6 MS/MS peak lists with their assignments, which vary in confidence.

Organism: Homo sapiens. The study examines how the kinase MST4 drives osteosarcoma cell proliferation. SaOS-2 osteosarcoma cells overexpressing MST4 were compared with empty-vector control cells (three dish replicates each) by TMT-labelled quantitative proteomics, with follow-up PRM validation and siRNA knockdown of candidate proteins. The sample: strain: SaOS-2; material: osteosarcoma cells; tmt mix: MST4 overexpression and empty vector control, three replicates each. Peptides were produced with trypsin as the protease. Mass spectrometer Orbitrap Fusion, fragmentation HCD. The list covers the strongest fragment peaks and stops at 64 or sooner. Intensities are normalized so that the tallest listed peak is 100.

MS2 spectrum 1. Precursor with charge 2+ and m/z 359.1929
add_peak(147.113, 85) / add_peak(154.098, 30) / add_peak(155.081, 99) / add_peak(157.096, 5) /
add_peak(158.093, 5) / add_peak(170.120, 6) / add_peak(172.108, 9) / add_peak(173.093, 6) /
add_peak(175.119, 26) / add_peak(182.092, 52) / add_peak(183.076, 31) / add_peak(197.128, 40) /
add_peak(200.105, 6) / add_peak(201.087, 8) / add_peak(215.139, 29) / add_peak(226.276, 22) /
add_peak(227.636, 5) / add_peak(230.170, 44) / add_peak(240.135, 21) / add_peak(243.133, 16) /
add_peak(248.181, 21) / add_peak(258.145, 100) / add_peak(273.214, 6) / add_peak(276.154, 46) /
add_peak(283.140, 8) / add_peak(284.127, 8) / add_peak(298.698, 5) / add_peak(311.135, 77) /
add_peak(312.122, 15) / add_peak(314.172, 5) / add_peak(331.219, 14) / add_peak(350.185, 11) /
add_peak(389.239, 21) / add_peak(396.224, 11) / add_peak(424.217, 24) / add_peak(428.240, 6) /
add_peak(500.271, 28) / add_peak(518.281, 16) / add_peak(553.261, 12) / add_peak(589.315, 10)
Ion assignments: no assignments
Assignment: no confident match

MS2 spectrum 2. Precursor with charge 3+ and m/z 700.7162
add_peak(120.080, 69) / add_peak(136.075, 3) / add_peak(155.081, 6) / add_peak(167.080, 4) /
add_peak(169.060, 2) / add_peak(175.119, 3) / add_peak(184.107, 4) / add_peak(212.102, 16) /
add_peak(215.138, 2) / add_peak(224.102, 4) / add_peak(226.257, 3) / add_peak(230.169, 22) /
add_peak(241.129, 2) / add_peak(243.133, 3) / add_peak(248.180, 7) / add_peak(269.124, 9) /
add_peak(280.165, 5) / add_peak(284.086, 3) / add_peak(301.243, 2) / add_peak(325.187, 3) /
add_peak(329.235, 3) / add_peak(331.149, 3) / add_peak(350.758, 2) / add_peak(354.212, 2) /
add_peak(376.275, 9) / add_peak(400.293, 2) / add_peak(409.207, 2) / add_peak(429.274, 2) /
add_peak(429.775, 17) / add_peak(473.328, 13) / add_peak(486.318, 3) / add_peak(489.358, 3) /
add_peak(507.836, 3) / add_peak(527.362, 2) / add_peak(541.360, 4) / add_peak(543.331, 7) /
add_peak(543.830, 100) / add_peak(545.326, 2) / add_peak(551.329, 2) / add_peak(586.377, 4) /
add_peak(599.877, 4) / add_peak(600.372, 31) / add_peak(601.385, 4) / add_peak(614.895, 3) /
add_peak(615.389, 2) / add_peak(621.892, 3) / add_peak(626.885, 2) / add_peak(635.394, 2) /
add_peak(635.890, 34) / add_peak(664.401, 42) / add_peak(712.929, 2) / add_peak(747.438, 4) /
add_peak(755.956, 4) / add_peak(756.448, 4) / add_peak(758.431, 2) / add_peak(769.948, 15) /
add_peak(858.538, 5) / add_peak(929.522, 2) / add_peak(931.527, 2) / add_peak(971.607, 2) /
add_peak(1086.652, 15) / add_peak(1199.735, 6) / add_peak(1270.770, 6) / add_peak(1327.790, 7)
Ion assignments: no assignments
Assignment: unknown

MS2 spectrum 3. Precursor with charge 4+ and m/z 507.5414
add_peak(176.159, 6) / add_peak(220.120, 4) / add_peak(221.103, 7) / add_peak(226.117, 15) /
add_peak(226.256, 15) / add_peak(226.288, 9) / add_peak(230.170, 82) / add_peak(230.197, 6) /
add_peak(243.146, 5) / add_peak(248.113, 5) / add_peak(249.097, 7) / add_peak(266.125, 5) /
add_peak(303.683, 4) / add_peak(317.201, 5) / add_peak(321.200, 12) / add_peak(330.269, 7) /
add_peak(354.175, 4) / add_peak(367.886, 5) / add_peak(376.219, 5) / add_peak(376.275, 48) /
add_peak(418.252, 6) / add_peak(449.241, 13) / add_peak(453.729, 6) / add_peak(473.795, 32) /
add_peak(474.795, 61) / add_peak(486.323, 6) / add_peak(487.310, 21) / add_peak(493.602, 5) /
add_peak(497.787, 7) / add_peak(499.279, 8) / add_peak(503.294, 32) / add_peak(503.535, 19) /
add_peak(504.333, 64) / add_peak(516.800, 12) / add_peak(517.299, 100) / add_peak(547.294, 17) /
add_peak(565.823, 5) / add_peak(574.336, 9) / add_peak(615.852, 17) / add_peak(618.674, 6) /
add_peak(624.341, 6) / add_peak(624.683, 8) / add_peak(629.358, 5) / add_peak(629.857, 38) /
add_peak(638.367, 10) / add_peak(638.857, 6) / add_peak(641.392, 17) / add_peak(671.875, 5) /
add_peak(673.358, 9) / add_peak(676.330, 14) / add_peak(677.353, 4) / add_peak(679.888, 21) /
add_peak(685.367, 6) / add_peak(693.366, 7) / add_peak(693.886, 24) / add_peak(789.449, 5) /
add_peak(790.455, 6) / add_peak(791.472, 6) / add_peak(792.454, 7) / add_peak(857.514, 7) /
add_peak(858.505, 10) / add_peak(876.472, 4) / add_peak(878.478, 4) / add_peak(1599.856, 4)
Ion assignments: no assignments
Assignment: no confident match

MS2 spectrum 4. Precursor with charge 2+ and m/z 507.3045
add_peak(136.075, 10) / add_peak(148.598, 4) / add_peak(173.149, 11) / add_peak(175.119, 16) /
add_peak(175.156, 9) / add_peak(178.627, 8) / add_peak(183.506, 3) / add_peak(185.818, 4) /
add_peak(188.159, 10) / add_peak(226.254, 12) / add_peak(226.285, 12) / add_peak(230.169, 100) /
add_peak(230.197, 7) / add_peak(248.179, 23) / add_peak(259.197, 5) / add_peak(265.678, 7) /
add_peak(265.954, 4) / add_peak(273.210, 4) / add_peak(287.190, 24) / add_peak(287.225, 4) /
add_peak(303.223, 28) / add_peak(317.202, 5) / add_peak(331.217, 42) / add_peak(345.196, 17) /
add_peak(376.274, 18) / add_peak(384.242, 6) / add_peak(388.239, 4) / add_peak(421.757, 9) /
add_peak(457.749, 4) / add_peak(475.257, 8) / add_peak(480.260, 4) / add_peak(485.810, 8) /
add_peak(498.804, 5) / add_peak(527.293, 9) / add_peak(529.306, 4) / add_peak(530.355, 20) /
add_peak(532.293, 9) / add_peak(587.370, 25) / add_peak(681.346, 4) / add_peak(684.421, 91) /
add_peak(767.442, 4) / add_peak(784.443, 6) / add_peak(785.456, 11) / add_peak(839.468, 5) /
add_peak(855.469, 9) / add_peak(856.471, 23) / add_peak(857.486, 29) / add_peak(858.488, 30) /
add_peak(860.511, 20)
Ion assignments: no assignments
Assignment: no confident match

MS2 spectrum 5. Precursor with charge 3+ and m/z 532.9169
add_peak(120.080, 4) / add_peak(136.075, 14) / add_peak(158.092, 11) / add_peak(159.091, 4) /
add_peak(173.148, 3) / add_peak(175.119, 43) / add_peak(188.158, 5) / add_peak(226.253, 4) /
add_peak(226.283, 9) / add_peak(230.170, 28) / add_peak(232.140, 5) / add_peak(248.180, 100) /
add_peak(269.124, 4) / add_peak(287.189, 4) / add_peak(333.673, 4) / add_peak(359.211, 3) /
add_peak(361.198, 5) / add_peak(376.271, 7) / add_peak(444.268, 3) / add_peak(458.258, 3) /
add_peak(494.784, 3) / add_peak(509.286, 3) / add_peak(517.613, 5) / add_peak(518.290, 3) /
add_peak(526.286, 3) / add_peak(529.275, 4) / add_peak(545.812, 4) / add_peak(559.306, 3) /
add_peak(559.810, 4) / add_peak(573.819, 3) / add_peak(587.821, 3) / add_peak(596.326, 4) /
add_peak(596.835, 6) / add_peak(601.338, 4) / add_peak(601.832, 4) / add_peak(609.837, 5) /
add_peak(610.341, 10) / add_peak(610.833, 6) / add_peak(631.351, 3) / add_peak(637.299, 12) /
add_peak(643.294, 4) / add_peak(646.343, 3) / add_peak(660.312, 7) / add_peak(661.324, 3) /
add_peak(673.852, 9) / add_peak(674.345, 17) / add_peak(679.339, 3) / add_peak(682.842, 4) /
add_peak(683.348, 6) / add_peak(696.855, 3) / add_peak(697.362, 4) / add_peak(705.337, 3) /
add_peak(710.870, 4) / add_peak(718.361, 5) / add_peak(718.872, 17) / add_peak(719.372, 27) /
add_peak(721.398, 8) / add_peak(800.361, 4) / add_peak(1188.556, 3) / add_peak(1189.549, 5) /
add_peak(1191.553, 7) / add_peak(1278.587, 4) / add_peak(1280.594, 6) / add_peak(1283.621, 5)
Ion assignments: no assignments
Assignment: unknown

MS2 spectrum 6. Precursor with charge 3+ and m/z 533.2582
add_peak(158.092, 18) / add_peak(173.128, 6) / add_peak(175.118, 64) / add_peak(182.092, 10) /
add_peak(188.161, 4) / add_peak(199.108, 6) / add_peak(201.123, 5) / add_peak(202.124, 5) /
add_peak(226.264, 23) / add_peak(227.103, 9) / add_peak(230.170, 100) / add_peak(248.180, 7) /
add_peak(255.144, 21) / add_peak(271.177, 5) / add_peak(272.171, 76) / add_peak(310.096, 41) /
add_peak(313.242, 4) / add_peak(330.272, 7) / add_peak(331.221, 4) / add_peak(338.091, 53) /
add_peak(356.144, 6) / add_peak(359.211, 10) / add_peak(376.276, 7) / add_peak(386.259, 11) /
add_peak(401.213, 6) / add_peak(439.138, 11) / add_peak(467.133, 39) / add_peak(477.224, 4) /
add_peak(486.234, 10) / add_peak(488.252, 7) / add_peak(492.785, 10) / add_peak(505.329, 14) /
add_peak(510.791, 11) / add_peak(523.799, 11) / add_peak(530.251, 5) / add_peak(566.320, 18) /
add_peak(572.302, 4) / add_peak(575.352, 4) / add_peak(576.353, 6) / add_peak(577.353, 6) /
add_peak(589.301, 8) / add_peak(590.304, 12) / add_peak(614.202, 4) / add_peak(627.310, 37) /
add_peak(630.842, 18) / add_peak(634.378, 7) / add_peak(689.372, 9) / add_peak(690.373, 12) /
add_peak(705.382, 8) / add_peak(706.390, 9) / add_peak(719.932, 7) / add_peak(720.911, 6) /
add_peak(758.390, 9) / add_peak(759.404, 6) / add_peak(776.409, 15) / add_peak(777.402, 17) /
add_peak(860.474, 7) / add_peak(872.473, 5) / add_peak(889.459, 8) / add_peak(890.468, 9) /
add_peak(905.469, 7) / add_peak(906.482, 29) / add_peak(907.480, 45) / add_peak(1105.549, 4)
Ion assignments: no assignments
Assignment: no peptide assigned